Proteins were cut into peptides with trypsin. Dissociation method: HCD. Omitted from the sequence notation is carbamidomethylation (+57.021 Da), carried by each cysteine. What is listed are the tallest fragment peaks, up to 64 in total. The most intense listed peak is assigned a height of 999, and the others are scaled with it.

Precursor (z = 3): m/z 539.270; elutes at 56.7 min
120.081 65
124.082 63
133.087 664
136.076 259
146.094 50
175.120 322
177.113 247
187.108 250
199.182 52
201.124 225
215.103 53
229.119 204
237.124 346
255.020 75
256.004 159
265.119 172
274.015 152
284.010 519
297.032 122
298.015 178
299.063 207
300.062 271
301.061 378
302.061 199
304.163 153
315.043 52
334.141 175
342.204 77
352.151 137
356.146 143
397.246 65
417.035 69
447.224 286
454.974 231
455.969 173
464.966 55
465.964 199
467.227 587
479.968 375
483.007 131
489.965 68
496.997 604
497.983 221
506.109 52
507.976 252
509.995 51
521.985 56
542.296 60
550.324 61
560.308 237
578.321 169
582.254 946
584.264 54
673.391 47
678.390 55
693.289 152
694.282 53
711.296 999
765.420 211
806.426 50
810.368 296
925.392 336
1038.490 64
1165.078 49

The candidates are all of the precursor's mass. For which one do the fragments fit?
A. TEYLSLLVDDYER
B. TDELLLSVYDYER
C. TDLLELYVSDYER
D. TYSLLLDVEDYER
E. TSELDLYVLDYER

Candidate D. Matching the b and y ions to the spectrum gives 4 for A, 4 for B, 4 for C, 11 for D and 4 for E.

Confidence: 99%
Matched peaks: 136.08 -> imm Y, 175.12 -> y1, 187.11 -> int(DV-CO), 201.12 -> int(SL), 215.10 -> int(DV), 229.12 -> int(LD), 237.12 -> a2, 265.12 -> b2, 304.16 -> y2, 334.14 -> b3-H2O, 342.20 -> int(LLD), 352.15 -> b3, 447.22 -> b4-H2O, 467.23 -> y3, 550.32 -> a5, 560.31 -> b5-H2O, 578.32 -> b5, 582.25 -> y4, 673.39 -> b6-H2O, 693.29 -> y5-H2O, 711.30 -> y5, 806.43 -> b7, 810.37 -> y6, 925.39 -> y7